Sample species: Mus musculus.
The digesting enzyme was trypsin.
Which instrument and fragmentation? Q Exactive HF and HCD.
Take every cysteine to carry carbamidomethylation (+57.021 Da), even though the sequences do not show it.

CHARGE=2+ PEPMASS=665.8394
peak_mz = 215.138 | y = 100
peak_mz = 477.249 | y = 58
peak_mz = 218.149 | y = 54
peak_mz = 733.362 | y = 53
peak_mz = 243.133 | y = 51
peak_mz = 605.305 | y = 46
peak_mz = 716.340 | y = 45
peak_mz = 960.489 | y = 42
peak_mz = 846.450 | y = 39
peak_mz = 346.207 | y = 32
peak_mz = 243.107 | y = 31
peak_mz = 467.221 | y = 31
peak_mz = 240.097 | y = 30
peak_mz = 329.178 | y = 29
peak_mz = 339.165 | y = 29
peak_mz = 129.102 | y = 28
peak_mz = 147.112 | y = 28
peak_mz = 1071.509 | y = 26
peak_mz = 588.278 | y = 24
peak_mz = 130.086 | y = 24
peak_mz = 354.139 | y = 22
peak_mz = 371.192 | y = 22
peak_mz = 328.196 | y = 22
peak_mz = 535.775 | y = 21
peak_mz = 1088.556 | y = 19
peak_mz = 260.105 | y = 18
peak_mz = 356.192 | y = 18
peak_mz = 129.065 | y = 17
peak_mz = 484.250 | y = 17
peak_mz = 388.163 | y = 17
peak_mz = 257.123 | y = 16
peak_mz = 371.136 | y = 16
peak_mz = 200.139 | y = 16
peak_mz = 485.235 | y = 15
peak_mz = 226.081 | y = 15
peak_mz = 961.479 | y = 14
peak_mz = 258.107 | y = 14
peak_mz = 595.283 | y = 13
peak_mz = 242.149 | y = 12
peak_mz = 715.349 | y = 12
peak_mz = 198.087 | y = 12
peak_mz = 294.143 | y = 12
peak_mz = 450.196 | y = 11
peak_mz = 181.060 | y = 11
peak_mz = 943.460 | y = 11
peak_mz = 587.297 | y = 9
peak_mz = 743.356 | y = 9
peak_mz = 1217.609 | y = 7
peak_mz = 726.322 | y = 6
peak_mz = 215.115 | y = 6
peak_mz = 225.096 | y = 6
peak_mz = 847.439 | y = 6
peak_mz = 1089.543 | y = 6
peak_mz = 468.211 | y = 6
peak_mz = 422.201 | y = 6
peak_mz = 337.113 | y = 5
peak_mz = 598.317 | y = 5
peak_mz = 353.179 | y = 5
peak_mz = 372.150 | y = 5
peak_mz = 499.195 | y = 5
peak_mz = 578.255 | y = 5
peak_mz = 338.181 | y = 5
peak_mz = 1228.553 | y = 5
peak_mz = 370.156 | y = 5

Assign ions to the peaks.
y1 +K	147.112
y2 +A	218.149
y3 +Q	346.207
y4 +M	477.249
y5 +Q	605.305
y6 +Q	733.362
y7 +L	846.450
y8 +N	960.489
y9 +Q	1088.556
b2 +LE	243.133
b3 +Q	371.192
b4 +N	485.235
b5 +L	598.317
y1-H2O	129.102
y1-NH3	130.086
y2-H2O	200.139
y3-H2O	328.196
y3-NH3	329.178
y5-NH3	588.278
y6-NH3	716.340
y8-NH3	943.460
b3-H2O	353.179
b4-H2O	467.221
b4-NH3	468.211
a2	215.138
int(QN-CO)	215.115
int(EQ-H2O)	240.097
int(LQ)	242.149
int(QN)	243.107
int(QQ)	257.123
int(EQ)	258.107
int(QM)	260.105
int(EQN-H2O)	354.139
int(QNL)	356.192
int(EQN)	372.150
int(QQM)	388.163
int(QNLQ)	484.250

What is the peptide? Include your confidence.
LEQNLQQMQAK, probability 99%

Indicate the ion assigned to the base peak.
That peak, m/z 215.138, is a2: the first 2 residues (LE), charge 1+, minus CO.

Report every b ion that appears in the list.
b2, b3, b4 and b5.

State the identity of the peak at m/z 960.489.
m/z 960.489 is y8: the last 8 residues (NLQQMQAK), charge 1+.

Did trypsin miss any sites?
No, none.